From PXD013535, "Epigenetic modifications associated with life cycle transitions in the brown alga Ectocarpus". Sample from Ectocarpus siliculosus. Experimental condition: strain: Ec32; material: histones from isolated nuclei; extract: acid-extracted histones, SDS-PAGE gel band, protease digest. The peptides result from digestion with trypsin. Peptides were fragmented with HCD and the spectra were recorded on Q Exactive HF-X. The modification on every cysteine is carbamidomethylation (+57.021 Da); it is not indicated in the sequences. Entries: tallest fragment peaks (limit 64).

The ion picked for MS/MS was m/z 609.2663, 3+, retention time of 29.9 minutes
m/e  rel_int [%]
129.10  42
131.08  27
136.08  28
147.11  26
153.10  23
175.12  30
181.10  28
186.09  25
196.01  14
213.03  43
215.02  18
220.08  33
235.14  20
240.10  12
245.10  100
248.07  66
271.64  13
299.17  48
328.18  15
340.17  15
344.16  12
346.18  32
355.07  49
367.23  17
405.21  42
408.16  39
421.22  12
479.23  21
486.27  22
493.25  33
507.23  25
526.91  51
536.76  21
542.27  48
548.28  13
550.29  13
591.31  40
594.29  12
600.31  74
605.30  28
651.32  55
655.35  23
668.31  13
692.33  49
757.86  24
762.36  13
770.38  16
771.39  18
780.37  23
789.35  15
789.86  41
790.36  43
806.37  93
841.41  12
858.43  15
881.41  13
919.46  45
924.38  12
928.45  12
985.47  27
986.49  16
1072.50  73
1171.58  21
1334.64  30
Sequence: SCPM(ox)YVSGSADLHGSNK (99%)
Modifications: oxidation on M4; Molecular formula: C74H116N22O28S2; Calculated monoisotopic mass: 1824.7771 Da; Error: -0.0 ppm; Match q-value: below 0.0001; Observed mass: 1824.777 Da
Peak labels: y11 = 1072.50; b2 = 248.07; y15+++ = 526.91; y5 = 542.27; y15++ 13C = 790.36; y4 = 405.21; y1-H2O = 129.10; y15++ = 789.86; PM(ox)Y internal = 408.16; a2 = 220.08; y13 = 1334.64; immonium Y = 136.08; y10 = 985.47; y2++ = 131.08; y1 = 147.11; PM(ox)YV internal = 507.23; y15-CH4SO++ = 757.86; y6 = 655.35; y12 = 1171.58; y11++ = 536.76; y7 = 770.38; y6++ = 328.18; y5++ = 271.64; y8 = 841.41; y9 = 928.45; y8++ = 421.22